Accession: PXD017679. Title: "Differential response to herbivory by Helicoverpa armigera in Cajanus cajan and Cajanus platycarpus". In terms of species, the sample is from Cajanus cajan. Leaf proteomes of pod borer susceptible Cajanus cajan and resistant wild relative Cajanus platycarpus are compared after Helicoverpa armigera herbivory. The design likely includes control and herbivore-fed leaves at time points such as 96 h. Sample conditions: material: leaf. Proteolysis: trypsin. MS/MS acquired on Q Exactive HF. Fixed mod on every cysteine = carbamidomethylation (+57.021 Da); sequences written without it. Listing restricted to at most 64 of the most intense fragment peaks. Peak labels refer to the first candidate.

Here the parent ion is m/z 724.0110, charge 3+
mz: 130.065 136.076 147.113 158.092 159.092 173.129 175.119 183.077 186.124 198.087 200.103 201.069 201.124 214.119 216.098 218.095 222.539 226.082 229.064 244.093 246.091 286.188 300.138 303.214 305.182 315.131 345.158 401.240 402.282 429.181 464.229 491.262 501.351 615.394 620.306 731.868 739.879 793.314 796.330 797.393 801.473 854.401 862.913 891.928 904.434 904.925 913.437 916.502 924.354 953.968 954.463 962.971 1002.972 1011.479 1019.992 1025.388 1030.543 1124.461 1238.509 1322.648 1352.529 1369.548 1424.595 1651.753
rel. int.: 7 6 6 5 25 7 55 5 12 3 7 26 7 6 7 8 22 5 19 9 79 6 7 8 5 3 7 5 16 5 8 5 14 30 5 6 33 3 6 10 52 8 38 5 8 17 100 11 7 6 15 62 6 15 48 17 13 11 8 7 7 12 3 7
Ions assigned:
175.119  y1 +R
303.214  y2 +K
402.282  y3 +V
501.351  y4 +V
615.394  y5 +N
801.473  y6 +W
401.240  y6++
916.502  y7 +D
1030.543  y8 +N
1322.648  y10 +YE
739.879  y11++ +R
797.393  y12++ +D
862.913  y13++ +M
913.437  y14++ +T
962.971  y15++ +V
1019.992  y16++ +N
246.091  b2 +MN
345.158  b3 +V
1369.548  b11
158.092  y1-NH3
286.188  y2-NH3
854.401  y13-NH3++
904.434  y14-H2O++
904.925  y14-NH3++
953.968  y15-H2O++
954.463  y15-NH3++
1011.479  y16-NH3++
229.064  b2-NH3
429.181  b4-NH3
1352.529  b11-NH3
218.095  a2
173.129  internal-VT-CO
186.124  internal-NV-CO
201.124  internal-VT
214.119  internal-NV
216.098  internal-EN-CO
226.082  internal-EN-H2O
244.093  internal-EN
136.076  imm. Y
159.092  imm. W
Shortlist:
  MNVTMDRYENDWNVVKR | 0.99
Modifications: none
Calculated mass: 2169.0095 Da
Precursor error: +0.7 ppm
Share of listed intensity explained: 81%
Bond coverage: 15 of 16
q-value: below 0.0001
Species: Cajanus cajan
Observed mass: 2169.011 Da
Residues the ladder does not order: Y8-E9